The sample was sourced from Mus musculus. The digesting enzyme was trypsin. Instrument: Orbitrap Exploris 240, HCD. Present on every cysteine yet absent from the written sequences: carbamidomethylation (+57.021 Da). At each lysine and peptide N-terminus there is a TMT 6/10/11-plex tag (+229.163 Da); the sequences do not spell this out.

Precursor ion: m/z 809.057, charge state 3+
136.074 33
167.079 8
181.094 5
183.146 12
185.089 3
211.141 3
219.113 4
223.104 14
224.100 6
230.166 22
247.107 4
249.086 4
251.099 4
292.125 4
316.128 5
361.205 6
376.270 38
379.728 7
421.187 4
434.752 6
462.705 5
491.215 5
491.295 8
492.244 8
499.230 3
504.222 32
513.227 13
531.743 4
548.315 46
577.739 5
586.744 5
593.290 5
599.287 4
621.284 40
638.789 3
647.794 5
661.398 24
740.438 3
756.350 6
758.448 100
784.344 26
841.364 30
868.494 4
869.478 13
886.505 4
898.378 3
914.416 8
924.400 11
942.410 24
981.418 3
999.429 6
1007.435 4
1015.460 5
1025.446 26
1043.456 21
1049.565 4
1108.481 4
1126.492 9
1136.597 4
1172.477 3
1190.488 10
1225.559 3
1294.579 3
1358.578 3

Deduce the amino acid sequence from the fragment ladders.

The precursor m/z of 809.057 at charge 3+ translates to a neutral mass of 2424.149 Da.

Starting from water plus a proton (19.018), the y series reads from the C-terminus:
y1 376.270: +357.252 = K(+229.16)
y2 491.295: +115.025 = D
y3 548.315: +57.020 = G
y4 661.398: +113.083 = L/I
y5 758.448: +97.050 = P
y6 886.505: +128.057 = Q
y7 1049.565: +163.060 = Y
y8 1136.597: +87.032 = S
From the end of the y ladder to the whole peptide (MH+): 1288.56 = unidentified residues

b ladder from the N-terminus, baseline proton = 1.007:
b1 361.205: +360.198 = M with the terminal +229.16
b2 492.244: +131.039 = M
b3 621.284: +129.040 = E
b4 784.344: +163.060 = Y
b5 841.364: +57.020 = G
b6 942.410: +101.046 = T
b7 1043.456: +101.046 = T
b8 1190.488: +147.032 = M(+15.99)

The complement of y 1136.597 lies 99.08 from b 1190.488: V

It matches MMEYGTTM[Oxidation]VSYQPLGDK, which is 2424.178 Da by calculation. The masses do not tell L from I, so that choice is not read from the ladders.

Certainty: secure, 99%
Fragment matches: y1 376.270; y2 491.295; y3 548.315; y4 661.398; y5 758.448; y5^2+ 379.728; y6 886.505; y7 1049.565; y8 1136.597; b1 361.205; b2 492.244; b3 621.284; b4 784.344; b5 841.364; b6 942.410; b7 1043.456; b8 1190.488; y5-H2O 740.438; y6-H2O 868.494; y6-NH3 869.478; y6-H2O^2+ 434.752; b6-H2O 924.400; b7-H2O 1025.446; b8-CH4SO 1126.492; b8-H2O 1172.477; b9-CH4SO 1225.559; b10-H2O 1358.578; a3 593.290; a4 756.350; a6 914.416; a7 1015.460; int PL-CO 183.146; int PL 211.141; int M[Oxidation]V-CO 219.113; int SY-CO 223.104; int M[Oxidation]V 247.107; int TM[Oxidation] 249.086; int SY 251.099; int YQ 292.125; Imm-Y 136.074; cleaved tag 230.166